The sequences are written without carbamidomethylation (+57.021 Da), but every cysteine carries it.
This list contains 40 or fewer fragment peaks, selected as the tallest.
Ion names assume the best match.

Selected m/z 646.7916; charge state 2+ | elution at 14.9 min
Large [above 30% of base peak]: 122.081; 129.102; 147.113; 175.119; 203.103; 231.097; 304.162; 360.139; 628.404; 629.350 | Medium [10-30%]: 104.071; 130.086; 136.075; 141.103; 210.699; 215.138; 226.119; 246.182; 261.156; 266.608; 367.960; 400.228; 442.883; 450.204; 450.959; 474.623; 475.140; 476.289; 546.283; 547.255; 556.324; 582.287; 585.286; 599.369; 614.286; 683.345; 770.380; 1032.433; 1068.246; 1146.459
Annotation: y1 +K = 147.11; y2 +N = 261.16; y5 +DAV = 546.28; y6 +H = 683.35; y7 +S = 770.38; b2 +TE = 231.10; b3 +E = 360.14; b9 = 1032.43; b10 +N = 1146.46; y1-H2O = 129.10; y1-NH3 = 130.09; a2 = 203.10; imm. Y = 136.08
Best candidate: TEEYSHDAVNK (prob. 99%)
Modifications: none | Formula: C54H81N15O22 | Calculated mass: 1291.5681 Da | Precursor mass error: +0.5 ppm | Backbone bonds with an ion: 7 of 10 | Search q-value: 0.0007 | Neutral mass: 1291.569 Da | Order taken from the database: T1-E2, D7-V9

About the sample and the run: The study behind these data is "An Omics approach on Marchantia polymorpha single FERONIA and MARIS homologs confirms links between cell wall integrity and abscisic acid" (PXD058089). Sample source (organism): Marchantia polymorpha. Experimental condition: run type: fraction series; material: thallus with rhizoids; pooled conditions: Tak-1, Tak-2, Mpfer-1, Mpmri-1; extract: strong cation exchange fractionation; fraction: SCX fraction 6. The digestion used trypsin. Recorded with HCD fragmentation (instrument: Q Exactive Plus).